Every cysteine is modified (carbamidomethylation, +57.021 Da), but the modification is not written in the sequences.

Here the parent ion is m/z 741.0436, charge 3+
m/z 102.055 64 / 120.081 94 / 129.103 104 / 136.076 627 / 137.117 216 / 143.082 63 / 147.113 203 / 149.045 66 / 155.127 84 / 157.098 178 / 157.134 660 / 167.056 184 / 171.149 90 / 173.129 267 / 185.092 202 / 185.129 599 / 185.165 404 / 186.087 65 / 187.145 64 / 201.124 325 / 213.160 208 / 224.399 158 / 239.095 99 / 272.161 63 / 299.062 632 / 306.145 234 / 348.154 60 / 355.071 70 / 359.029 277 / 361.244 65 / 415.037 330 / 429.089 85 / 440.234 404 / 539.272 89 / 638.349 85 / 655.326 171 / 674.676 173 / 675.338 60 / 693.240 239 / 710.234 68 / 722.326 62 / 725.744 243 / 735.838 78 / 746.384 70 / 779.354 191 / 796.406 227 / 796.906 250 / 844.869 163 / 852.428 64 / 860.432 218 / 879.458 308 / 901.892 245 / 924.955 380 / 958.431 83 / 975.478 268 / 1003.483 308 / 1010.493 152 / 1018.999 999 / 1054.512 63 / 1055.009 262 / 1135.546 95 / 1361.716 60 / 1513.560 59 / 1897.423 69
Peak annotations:
147.113 → y1
361.244 → y3
1135.546 → y10
1361.716 → y12
796.406 → y14^2
860.432 → y15^2
924.955 → y16^2
975.478 → y17^2
1018.999 → y18^2
1054.512 → y19^2
185.129 → b2
272.161 → b3
129.103 → y1-H2O
1010.493 → y18-NH3^2
157.134 → a2
102.055 → imm E
796.906 → y14^2 iso1
Putative peptide: LASTEQTELLASKEDEDTIK (0.99)
PTMs: none; Elemental formula: C93H157N23O39; Explained intensity: 34%; Protein match: CDK5 regulatory subunit-associated protein 2 (CDK5RAP2, Q96SN8); Location: 695-714; Taxon: Homo sapiens; Neutral mass: 2220.109 Da; Stretches of unproven order: T7-E8, A11-D17, T18-I19

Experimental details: Sample source (organism): Homo sapiens. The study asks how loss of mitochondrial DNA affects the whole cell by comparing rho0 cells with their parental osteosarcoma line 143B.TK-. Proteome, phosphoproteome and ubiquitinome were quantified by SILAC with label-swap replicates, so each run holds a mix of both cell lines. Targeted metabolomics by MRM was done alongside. Experimental condition: material: cells; strain: 143B.TK- and its rho0 derivative (mixed); method: SILAC labelling, Q Exactive; silac mix: rho0 cells versus parental 143B.TK- cells. The digestion used trypsin. Which fragmentation method? HCD.